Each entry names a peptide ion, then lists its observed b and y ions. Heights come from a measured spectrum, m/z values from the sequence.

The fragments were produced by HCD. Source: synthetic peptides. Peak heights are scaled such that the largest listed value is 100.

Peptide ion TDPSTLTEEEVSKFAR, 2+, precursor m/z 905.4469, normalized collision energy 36
175.119	19	y(1)
217.082	7	b(2)
521.319	7	y(4)
608.352	28	y(5)
707.420	26	y(6)
797.410	26	y(14)^2+
836.462	32	y(7)
965.505	43	y(8)
1094.548	50	y(9)
1195.595	100	y(10)
1308.679	33	y(11)
1409.727	21	y(12)
1496.759	8	y(13)

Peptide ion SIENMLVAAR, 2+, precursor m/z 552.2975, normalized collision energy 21
175.119	7	y(1)
201.123	51	b(2)
246.156	12	y(2)
317.193	43	y(3)
330.166	13	b(3)
416.262	33	y(4)
444.209	7	b(4)
452.239	28	y(8)^2+
529.346	44	y(5)
575.249	18	b(5)
660.386	14	y(6)
688.333	13	b(6)
774.429	40	y(7)
903.472	100	y(8)

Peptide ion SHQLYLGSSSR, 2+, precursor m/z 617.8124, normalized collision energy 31
175.119	3	y(1)
225.098	100	b(2)
262.151	2	y(2)
349.183	2	y(3)
353.157	41	b(3)
436.215	3	y(4)
466.241	15	b(4)
493.237	23	y(5)
505.767	1	y(9)^2+
574.296	18	y(10)^2+
606.321	24	y(6)
629.304	8	b(5)
742.388	3	b(6)
769.384	48	y(7)
799.410	1	b(7)
882.468	60	y(8)
886.442	1	b(8)
1010.527	88	y(9)

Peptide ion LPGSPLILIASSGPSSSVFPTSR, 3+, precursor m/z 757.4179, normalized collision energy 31
175.119	23	y(1)
211.144	23	b(2)
262.151	7	y(2)
355.198	20	b(4)
363.199	12	y(3)
452.250	18	b(5)
460.251	90	y(4)
532.772	16	y(10)^2+
561.283	11	y(11)^2+
565.334	41	b(6)
607.320	74	y(5)
678.419	100	b(7)
706.388	35	y(6)
791.503	91	b(8)
793.420	36	y(7)
880.452	16	y(8)
904.587	31	b(9)
967.484	24	y(9)
975.624	21	b(10)
1064.537	69	y(10)
1121.559	39	y(11)
1208.591	27	y(12)
1295.623	23	y(13)
1366.660	30	y(14)

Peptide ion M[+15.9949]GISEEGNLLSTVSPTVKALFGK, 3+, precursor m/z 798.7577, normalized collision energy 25
147.113	1	y(1)
204.134	4	y(2)
205.064	20	b(2)
318.148	71	b(3)
351.203	3	y(3)
405.180	6	b(4)
464.287	2	y(4)
480.797	6	y(9)^2+
524.313	9	y(10)^2+
534.223	4	b(5)
535.324	2	y(5)
573.848	2	y(11)^2+
624.372	2	y(12)^2+
663.265	3	b(6)
663.419	1	y(6)
667.888	6	y(13)^2+
724.430	6	y(14)^2+
780.972	3	y(15)^2+
834.330	4	b(8)
837.993	3	y(16)^2+
866.504	21	y(17)^2+
931.025	18	y(18)^2+
947.414	7	b(9)
960.588	13	y(9)
965.993	1	b(19)^2+
995.546	18	y(19)^2+
1039.062	100	y(20)^2+
1047.620	17	y(10)
1060.498	2	b(10)
1095.604	10	y(21)^2+
1124.115	7	y(22)^2+
1146.688	4	y(11)
1247.736	3	y(12)
1334.768	8	y(13)
1447.852	2	y(14)

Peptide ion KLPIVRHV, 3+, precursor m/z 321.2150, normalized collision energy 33
118.086	12	y(1)
206.127	1	y(3)^2+
242.186	6	b(2)
255.145	18	y(2)
255.661	1	y(4)^2+
312.203	6	y(5)^2+
339.239	5	b(3)
360.729	81	y(6)^2+
411.246	34	y(3)
417.271	4	y(7)^2+
422.779	1	b(7)^2+
452.323	1	b(4)
510.315	100	y(4)
623.399	73	y(5)
707.493	1	b(6)
720.452	20	y(6)

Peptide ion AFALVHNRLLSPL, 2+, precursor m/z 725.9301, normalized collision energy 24
132.102	11	y(1)
219.113	7	b(2)
229.155	100	y(2)
290.150	32	b(3)
316.187	48	y(3)
403.234	23	b(4)
455.256	5	b(8)^2+
475.283	14	y(8)^2+
502.302	15	b(5)
511.798	14	b(9)^2+
524.817	9	y(9)^2+
568.340	46	b(10)^2+
581.359	7	y(10)^2+
611.856	84	b(11)^2+
616.877	24	y(11)^2+
639.361	9	b(6)
660.383	11	b(12)^2+
753.404	6	b(7)
812.499	22	y(7)
909.505	8	b(8)
949.558	57	y(8)
1022.589	9	b(9)
1048.626	28	y(9)
1135.673	44	b(10)
1161.710	7	y(10)
1222.705	30	b(11)

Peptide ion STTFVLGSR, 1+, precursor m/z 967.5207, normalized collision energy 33
175.119	98	y(1)
262.151	10	y(2)
290.135	42	b(3)
319.172	32	y(3)
432.257	32	y(4)
437.203	100	b(4)
531.325	14	y(5)
536.271	72	b(5)
649.356	15	b(6)
678.393	17	y(6)
779.441	9	y(7)

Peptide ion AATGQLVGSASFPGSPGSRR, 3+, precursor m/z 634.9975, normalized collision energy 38
143.081	18	b(2)
175.119	34	y(1)
244.129	9	b(3)
330.183	3	y(6)^2+
407.220	40	y(8)^2+
429.209	4	b(5)
480.754	6	y(9)^2+
524.270	11	y(10)^2+
542.293	4	b(6)
559.789	10	y(11)^2+
572.326	8	y(5)
603.305	17	y(12)^2+
631.815	100	y(13)^2+
681.350	84	y(14)^2+
716.380	3	y(7)
737.892	46	y(15)^2+
801.921	11	y(16)^2+
813.433	26	y(8)
830.432	36	y(17)^2+
880.956	19	y(18)^2+
943.484	4	b(11)
1205.602	4	y(12)

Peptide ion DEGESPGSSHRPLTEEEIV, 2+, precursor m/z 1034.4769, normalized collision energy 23
302.098	1	b(3)
431.141	3	b(4)
518.173	3	b(5)
725.831	2	b(14)^2+
775.894	27	y(14)^2+
790.353	7	b(15)^2+
819.410	15	y(15)^2+
854.874	11	b(16)^2+
912.442	16	y(17)^2+
919.395	53	b(17)^2+
929.483	10	y(8)
975.937	100	b(18)^2+
976.963	21	y(18)^2+
983.370	4	b(10)
1085.584	4	y(9)
1139.471	11	b(11)
1309.675	2	y(11)

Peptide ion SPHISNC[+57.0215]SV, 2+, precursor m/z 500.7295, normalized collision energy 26
118.086	56	y(1)
185.092	6	b(2)
205.118	100	y(2)
318.659	14	b(6)^2+
322.151	15	b(3)
398.674	40	b(7)^2+
435.235	24	b(4)
442.190	24	b(8)^2+
479.192	3	y(4)
522.267	15	b(5)
566.224	3	y(5)
636.310	42	b(6)
679.308	3	y(6)
796.341	91	b(7)
816.367	3	y(7)
883.373	57	b(8)

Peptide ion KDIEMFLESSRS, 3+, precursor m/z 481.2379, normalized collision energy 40
106.050	7	y(1)
218.611	2	y(4)^2+
244.129	26	b(2)
262.151	9	y(2)
309.152	1	b(5)^2+
339.674	1	y(6)^2+
349.183	36	y(3)
357.213	13	b(3)
436.215	84	y(4)
486.256	18	b(4)
565.258	100	y(5)
617.296	25	b(5)
678.342	29	y(6)
764.365	13	b(6)
825.410	5	y(7)
877.449	1	b(7)

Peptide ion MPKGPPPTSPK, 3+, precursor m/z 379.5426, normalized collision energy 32
147.113	17	y(1)
229.101	3	b(2)
244.166	98	y(2)
256.138	25	b(5)^2+
304.665	9	b(6)^2+
313.679	5	y(6)^2+
331.198	41	y(3)
353.191	2	b(7)^2+
357.195	3	b(3)
362.205	11	y(7)^2+
414.217	23	b(4)
432.245	21	y(4)
454.764	21	y(9)^2+
503.290	13	y(10)^2+
511.270	57	b(5)
529.298	100	y(5)
626.351	51	y(6)
723.404	23	y(7)
780.425	77	y(8)
908.520	8	y(9)

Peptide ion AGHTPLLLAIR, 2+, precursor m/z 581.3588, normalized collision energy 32
175.119	8	y(1)
266.125	25	b(3)
359.240	1	y(3)
367.172	25	b(4)
402.242	1	b(8)^2+
448.800	1	y(8)^2+
472.324	2	y(4)
517.329	5	y(9)^2+
545.840	1	y(10)^2+
585.408	3	y(5)
698.492	2	y(6)
795.545	100	y(7)
896.593	24	y(8)